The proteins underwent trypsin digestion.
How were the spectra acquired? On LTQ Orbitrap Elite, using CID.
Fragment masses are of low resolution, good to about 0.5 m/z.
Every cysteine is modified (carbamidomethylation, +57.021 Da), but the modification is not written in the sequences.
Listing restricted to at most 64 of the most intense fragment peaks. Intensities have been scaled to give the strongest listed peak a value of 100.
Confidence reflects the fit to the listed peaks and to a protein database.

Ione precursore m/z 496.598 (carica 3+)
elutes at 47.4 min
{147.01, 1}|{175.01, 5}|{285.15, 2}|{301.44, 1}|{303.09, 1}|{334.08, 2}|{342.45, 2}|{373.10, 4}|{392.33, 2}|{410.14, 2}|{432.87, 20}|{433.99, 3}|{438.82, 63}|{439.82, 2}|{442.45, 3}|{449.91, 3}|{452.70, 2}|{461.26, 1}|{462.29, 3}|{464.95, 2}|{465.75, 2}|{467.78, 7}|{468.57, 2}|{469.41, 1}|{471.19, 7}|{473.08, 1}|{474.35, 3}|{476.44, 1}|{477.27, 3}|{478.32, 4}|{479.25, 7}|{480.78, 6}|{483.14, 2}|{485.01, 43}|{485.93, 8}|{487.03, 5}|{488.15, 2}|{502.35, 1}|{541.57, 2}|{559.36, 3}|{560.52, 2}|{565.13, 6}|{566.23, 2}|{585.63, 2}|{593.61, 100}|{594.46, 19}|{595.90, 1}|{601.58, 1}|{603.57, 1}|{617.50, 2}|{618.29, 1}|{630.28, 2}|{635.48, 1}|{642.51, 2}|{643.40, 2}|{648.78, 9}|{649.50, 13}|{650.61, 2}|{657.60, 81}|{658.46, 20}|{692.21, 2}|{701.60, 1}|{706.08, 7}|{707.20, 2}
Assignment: SSQGCPIAKWVVR
Confidence: 99%
PTMs: only the fixed ones
Calculated monoisotopic mass: 1486.7715 Da
Intensity explained: 57%
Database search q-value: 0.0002
Interpreted peaks: 285.15 -> b3-H2O, 373.10 -> y3, 438.82 -> y11^3, 485.01 -> y8^2, 559.36 -> y4, 593.61 -> y10^2, 657.60 -> y11^2 or b12^2